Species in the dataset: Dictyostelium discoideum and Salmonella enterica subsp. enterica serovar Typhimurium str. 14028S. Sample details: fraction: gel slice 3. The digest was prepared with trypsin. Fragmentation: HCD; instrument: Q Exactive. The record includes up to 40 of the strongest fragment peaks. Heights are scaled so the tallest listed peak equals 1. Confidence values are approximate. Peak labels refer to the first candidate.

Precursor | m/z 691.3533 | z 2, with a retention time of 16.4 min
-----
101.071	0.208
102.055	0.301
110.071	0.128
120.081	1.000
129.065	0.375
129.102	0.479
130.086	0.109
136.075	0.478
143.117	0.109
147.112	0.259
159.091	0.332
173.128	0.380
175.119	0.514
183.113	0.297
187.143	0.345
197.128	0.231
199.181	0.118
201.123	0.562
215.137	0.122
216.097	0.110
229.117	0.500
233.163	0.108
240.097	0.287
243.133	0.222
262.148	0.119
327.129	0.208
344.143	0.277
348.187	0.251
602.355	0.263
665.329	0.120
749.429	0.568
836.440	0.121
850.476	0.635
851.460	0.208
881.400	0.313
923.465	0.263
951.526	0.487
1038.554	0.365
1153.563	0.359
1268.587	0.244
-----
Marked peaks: [(175.12, "y1 +R"), (262.15, "y2 +S"), (602.36, "y5 +NLL"), (749.43, "y6 +F"), (850.48, "y7 +T"), (951.53, "y8 +T"), (1038.55, "y9 +S"), (229.12, "b2 +LD"), (344.14, "b3 +D"), (201.12, "a2"), (120.08, "imm. F")]
Rank 1: LDDSTTFNLLSR 0.99
Mods: none; Calculated mass: 1380.6885 Da; Organism: Dictyostelium discoideum; Neutral mass: 1380.692 Da